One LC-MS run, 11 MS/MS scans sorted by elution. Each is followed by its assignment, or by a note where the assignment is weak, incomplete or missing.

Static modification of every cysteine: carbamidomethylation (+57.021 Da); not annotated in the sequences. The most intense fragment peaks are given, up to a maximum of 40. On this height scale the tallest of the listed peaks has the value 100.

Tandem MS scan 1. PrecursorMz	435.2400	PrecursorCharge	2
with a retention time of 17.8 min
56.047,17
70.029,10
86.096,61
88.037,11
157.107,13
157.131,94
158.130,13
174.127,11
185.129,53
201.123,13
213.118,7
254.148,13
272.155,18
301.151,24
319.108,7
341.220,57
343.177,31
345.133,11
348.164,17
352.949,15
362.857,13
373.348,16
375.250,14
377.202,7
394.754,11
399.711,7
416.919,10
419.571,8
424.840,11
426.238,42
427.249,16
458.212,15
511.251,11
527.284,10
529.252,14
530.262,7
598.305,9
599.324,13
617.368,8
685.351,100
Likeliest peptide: not identified
Observed mass: 868.465 Da

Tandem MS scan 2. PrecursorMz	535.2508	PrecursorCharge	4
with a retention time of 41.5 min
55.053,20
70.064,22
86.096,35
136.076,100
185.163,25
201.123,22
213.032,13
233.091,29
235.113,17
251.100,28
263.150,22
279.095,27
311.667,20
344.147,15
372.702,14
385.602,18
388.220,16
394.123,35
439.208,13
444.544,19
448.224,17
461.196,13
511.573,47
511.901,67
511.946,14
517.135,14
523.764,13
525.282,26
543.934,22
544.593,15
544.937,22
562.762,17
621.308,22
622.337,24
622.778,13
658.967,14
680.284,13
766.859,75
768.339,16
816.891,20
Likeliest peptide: not identified
Observed mass: 2136.974 Da

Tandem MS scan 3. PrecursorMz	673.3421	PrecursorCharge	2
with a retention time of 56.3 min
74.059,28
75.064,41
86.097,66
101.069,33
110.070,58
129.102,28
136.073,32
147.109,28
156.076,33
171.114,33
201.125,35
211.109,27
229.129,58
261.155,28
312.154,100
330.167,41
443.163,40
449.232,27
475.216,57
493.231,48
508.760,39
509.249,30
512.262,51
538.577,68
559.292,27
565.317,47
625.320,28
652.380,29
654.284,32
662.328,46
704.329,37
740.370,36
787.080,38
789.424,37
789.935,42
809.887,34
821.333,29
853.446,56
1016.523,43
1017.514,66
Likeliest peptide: (+27.99)-SLTYLDLNHNK (confidence 90%)
Calculated mass: 1344.6674 Da | Observed mass: 1344.670 Da | Stretches of unproven order: S1-L2, D6-L7, N8-H9, N10-K11
Annotated peaks:
74.059: immonium T
86.097: immonium L/I
110.070: immonium H
129.102: y(1)-H2O
136.073: immonium Y
201.125: a(2)
211.109: b(2)-H2O
261.155: y(2)
312.154: b(3)-H2O
330.167: b(3)
475.216: b(4)-H2O
493.231: b(4)
508.760: y(8) 2+
512.262: y(4)
559.292: y(9) 2+
740.370: y(6)
853.446: y(7)
1016.523: y(8)

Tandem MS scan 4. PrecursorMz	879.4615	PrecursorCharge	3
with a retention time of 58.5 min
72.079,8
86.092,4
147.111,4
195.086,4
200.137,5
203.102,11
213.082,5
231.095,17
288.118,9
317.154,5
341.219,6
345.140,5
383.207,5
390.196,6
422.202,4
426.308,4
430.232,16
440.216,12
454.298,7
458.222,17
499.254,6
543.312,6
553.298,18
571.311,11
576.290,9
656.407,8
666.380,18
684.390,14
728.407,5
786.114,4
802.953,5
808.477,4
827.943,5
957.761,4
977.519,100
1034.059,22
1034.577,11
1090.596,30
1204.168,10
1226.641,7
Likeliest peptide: AVKNTVDPTTQVVYSQNPDANFVK selected as M+1 (confidence 35%)
Observed mass: 2635.363 Da (M+1 peak)
Annotated peaks:
72.079: immonium V
147.111: y(1)
728.407: b(7)

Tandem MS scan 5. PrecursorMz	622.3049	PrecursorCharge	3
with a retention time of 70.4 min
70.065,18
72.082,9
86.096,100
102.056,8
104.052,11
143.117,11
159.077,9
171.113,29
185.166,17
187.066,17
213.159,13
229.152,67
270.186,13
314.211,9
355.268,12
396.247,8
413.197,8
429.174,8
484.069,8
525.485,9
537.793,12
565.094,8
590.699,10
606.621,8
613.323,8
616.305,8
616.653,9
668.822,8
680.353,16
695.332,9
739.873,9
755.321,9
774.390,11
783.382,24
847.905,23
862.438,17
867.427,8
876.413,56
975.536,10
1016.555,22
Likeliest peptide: LGESAAIEALKEWGQPK with a calcium ion in place of two protons (+37.947 Da) (unlocalised) (confidence 20%); else LGESAAIEAIKEWGQPK with a calcium ion in place of two protons (+37.947 Da) (unlocalised) (confidence 20%)
Leucine and isoleucine cannot be told apart here.
Observed mass: 1863.893 Da
Annotated peaks (best match):
70.065: immonium P
86.096: immonium L/I
102.056: immonium E
143.117: a(2)
159.077: int(SA)
171.113: b(2)
616.305: parent-H2O 3+
739.873: y(13) 2+
783.382: y(14) 2+
847.905: y(15) 2+
876.413: y(16) 2+

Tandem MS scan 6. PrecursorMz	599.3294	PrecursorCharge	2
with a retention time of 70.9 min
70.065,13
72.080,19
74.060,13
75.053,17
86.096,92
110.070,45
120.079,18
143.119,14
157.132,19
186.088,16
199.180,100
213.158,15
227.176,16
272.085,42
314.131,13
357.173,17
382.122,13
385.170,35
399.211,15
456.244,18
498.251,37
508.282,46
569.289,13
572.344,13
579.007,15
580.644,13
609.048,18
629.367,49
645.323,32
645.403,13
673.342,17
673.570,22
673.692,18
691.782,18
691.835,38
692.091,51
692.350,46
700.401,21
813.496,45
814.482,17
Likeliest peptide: (+27.99)-DAGIIAGLNVAR (confidence 40%)
Observed mass: 1196.644 Da
Annotated peaks:
72.080: immonium V
86.096: immonium L/I
272.085: b(3)
357.173: a(4)
385.170: b(4)
498.251: b(5)
569.289: b(6)
572.344: y(5)
629.367: y(6)
700.401: y(7)
813.496: y(8)

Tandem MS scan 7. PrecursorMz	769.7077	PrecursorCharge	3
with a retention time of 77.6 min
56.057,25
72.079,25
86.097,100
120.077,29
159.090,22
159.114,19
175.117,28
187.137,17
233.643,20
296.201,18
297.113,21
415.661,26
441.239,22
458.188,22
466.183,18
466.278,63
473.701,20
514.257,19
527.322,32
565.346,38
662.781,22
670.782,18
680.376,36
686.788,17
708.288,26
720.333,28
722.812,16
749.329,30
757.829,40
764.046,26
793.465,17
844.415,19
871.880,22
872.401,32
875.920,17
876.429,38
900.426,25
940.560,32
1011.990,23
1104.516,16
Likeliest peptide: unknown
Observed mass: 2306.101 Da

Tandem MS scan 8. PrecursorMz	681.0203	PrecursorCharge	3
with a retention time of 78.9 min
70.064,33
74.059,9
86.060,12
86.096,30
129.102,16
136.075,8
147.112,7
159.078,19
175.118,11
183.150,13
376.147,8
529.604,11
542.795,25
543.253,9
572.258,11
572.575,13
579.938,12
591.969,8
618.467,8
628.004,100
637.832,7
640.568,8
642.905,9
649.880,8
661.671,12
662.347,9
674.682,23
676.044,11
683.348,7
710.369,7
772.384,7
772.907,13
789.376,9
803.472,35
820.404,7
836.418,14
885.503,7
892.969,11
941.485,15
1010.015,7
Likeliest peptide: GTPLQDQKPVEIWEMIR selected as M+1 (confidence 50%)
Observed mass: 2040.039 Da (M+1 peak)
Annotated peaks:
70.064: immonium P
74.059: immonium T
86.096: immonium L/I
159.078: b(2)
175.118: y(1)
674.682: parent-H2O 3+
772.384: y(12) 2+
836.418: y(13) 2+
892.969: y(14) 2+
941.485: y(15) 2+

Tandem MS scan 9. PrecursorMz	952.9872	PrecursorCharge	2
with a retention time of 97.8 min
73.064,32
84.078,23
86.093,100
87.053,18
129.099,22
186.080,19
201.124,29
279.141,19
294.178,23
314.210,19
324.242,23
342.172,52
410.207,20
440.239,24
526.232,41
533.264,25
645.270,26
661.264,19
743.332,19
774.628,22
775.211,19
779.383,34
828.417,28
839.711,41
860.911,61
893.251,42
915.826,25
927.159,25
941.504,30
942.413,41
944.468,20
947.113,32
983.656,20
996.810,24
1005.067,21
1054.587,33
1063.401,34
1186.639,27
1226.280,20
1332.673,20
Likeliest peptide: not identified
Observed mass: 1903.960 Da

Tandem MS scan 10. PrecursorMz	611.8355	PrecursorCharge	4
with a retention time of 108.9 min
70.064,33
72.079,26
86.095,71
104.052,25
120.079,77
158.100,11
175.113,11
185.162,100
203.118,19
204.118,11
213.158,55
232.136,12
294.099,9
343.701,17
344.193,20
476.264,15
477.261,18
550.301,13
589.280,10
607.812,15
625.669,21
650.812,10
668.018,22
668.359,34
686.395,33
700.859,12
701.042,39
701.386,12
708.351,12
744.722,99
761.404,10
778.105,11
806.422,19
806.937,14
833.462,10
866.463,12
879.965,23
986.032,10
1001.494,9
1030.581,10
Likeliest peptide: LVMVGAPEKPLELPVFPLLMGR, carrying a calcium ion in place of two protons (+37.947 Da) at an undetermined site (confidence 40%)
Observed mass: 2443.313 Da
Annotated peaks:
70.064: immonium P
72.079: immonium V
86.095: immonium L/I
104.052: immonium M
120.079: immonium F
185.162: a(2)
213.158: b(2)
232.136: y(2)
343.701: y(6) 2+
344.193: b(3)
476.264: y(4)
668.018: y(18) 3+
668.359: y(18) 3+ 13C
686.395: y(6)
701.042: y(19) 3+
708.351: b(13) 2+
744.722: y(20) 3+
806.422: b(15) 2+
833.462: y(7)
879.965: b(16) 2+

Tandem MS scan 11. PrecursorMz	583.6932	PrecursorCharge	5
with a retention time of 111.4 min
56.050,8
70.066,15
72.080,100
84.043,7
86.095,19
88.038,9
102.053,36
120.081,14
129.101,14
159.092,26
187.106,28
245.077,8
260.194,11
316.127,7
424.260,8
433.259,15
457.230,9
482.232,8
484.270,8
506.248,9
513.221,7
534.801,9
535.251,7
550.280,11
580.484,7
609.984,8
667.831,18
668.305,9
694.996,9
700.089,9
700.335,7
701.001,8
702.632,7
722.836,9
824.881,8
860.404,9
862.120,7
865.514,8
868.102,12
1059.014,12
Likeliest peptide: unidentified
Observed mass: 2913.430 Da

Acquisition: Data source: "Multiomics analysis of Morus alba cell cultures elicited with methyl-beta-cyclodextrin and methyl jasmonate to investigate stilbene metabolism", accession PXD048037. The specimen is from Morus alba. The protein sample was treated with trypsin for digestion. Fragmentation by CID; spectra measured on 6550 iFunnel Q-TOF LC/MS.